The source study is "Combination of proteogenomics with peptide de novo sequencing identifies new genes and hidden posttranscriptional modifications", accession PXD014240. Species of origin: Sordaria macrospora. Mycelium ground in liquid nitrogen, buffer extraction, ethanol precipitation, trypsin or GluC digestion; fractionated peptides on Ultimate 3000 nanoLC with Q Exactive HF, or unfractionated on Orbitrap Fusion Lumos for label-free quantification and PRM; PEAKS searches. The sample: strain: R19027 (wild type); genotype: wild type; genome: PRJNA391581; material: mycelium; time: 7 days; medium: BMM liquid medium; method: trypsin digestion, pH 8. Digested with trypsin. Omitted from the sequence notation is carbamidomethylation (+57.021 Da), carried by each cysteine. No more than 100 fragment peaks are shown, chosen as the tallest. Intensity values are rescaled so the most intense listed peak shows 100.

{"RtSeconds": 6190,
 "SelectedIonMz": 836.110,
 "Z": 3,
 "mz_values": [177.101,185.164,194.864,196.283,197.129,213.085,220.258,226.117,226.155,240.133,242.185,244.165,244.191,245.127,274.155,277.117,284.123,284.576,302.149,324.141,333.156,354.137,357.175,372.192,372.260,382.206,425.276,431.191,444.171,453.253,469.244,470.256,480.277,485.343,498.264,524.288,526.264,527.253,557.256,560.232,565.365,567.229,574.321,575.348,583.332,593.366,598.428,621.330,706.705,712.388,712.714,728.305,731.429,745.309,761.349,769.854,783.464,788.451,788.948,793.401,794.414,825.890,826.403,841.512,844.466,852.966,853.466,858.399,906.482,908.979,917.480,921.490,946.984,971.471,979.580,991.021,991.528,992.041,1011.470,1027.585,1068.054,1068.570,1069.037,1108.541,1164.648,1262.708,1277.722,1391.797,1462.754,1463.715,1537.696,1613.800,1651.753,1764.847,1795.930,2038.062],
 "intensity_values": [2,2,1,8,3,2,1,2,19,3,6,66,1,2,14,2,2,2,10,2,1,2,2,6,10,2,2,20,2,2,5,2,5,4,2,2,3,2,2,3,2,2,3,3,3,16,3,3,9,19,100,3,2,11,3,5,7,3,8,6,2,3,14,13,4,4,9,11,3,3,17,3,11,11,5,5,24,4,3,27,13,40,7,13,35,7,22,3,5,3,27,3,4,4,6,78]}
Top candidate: [Gln->pyro-Glu]-QLFPGFEENAILHWNEILKPK
Conf.: high, 99%
Mods: cyclisation to pyroglutamate on the N-terminus
Formula: C120H176N28O31
Theoretical neutral mass: 2505.3056 Da
Matched intensity: 42%
Backbone bonds with an ion: 15 of 20
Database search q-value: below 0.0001
Protein: Transcription initiation factor TFIID subunit 1 histone acetyltransferase domain-containing protein (SMACR_05803, A0A8S8ZGE4)
Residues: 190-210
Protein's organism: Sordaria macrospora
Precursor neutral mass: 2505.308 Da
Order not shown by the fragments: Q1-F3, A10-I11, N15-E16, P20-K21
Interpreted peaks:
mz,ion
2038.062,y17
244.165,y2
1164.648,y9
1027.585,y8
1277.722,y10
431.191,internal PGFE
226.155,y2-H2O
917.480,y15^2
841.512,y7
302.149,internal FPG
372.260,y3
372.192,b3
469.244,b4
991.021,y16^2
844.466,y14-NH3^2
485.343,y4
852.966,y14^2
197.129,a2
560.232,internal PGFEE
598.428,y5
526.264,b5
788.451,y13^2
574.321,y9-NH3^2
908.979,y15-NH3^2
731.429,y12^2
357.175,internal NEI
567.229,internal HWNE
444.171,internal EENA
470.256,internal NEIL